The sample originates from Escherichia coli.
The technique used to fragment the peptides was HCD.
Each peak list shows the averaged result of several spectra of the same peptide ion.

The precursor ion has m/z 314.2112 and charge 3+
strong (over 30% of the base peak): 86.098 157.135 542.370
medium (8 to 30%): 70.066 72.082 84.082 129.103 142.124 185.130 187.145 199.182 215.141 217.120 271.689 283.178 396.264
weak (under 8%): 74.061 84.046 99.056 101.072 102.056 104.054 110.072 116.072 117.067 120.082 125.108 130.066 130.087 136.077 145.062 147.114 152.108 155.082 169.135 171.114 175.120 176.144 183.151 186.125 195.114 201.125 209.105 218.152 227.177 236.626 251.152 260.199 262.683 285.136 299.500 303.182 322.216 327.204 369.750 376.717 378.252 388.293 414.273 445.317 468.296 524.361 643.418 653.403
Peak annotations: y1 +K at 147.114 | y1(2+) at 74.061 | y2 +L at 260.199 | y3 +K at 388.293 | y4 +G at 445.317 | y5 +P at 542.370 | y5(2+) at 271.689 | y6 +T at 643.418 | y6(2+) at 322.216 | y6(3+) at 215.141 | b2 +AL at 185.130 | y1-H2O at 129.103 | y1-NH3 at 130.087 | y7-H2O(2+) at 369.750 | a2 at 157.135 | int(PG) at 155.082 | int(GK) at 186.125 | int(LL-CO) at 199.182 | int(LL) at 227.177 | int(PGK) at 283.178 | int(PGKL) at 396.264 | immonium P at 70.066 | immonium K-NH3 at 84.082 | immonium L/I at 86.098
Leading candidate: ALLTPGKLK
Est. probability: 99%
Modifications: none; Theoretical neutral mass: 939.6117 Da; Cleavages seen: 7 of 8; Order not fixed by the main ion series: A1-L2